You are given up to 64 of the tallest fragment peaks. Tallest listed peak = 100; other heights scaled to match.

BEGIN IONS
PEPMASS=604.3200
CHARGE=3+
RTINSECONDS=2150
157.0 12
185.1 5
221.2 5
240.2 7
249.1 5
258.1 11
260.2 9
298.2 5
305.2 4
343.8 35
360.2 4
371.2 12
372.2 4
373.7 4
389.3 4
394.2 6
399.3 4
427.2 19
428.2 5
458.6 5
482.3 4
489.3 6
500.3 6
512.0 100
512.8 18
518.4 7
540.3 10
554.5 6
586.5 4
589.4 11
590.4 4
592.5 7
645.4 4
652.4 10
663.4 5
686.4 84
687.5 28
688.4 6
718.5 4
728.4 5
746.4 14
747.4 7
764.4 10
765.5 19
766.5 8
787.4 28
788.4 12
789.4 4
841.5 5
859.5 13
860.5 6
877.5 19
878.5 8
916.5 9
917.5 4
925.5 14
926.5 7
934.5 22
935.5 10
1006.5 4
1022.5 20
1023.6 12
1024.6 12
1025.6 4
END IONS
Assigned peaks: b2-H2O+ = 240.2; b2+ = 258.1; y2+ = 260.2; y6++ = 343.8; b3+ = 371.2; y3+ = 389.3; y7++ = 394.2; b4-H2O+ = 482.3; y4+ = 518.4; y5+ = 589.4; y5+ iso1 = 590.4; b5-H2O+ = 645.4; b5+ = 663.4; y6+ = 686.4; y6+ iso1 = 687.5; b6-H2O+ = 746.4; b6+ = 764.4; y7+ = 787.4; y7+ iso1 = 788.4; y14++ = 841.5; b7-H2O+ = 859.5; b7+ = 877.5; b7+ iso1 = 878.5; y8-H2O+ = 916.5; y8+ = 934.5; y8+ iso1 = 935.5; b8-H2O+ = 1006.5
Sequence: EKLEYTLFTPAEEIK [confident]
Modified residues: none
Theoretical neutral mass: 1809.9400 Da
Matched intensity: 50%
Bonds covered: 12 of 14
Observed mass: 1809.938 Da
Order not shown by the fragments: E4-Y5, I14-K15

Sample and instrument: Sample conditions: organism: enrichment culture (Acetobacterium wieringae and Comamonas sp.); material: cells; medium: H2/bicarbonate minimal medium; treatment: no isoprene; time: 10 days. Proteolysis was carried out with trypsin. Data were collected with HCD fragmentation on Orbitrap Fusion Lumos. Low-resolution MS/MS; allow 0.5 m/z on fragment masses.